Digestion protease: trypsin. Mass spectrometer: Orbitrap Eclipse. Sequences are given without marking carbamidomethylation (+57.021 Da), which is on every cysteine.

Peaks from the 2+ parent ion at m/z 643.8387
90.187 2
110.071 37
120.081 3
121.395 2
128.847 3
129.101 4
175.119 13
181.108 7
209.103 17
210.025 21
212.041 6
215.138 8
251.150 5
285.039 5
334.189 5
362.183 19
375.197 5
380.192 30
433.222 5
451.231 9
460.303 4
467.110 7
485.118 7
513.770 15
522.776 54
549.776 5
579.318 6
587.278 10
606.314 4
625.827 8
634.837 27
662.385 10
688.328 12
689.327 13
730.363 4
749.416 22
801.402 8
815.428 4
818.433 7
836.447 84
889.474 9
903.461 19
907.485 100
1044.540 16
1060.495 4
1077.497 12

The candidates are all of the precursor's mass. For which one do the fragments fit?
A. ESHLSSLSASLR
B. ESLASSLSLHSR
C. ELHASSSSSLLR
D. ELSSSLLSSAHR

C, namely ELHASSSSSLLR. b and y ions with a match: 2 for A, 2 for B, 10 for C and 4 for D.

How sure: very strong
Annotation:
175.119	y1
662.385	y6
749.416	y7
836.447	y8
907.485	y9
1044.540	y10
522.776	y10++
579.318	y11++
380.192	b3
451.231	b4
818.433	y8-H2O
889.474	y9-H2O
513.770	y10-H2O++
362.183	b3-H2O
433.222	b4-H2O
215.138	a2
634.837	precursor-H2O++
181.108	internal HA-CO
209.103	internal HA
251.150	internal LH
110.071	imm(H)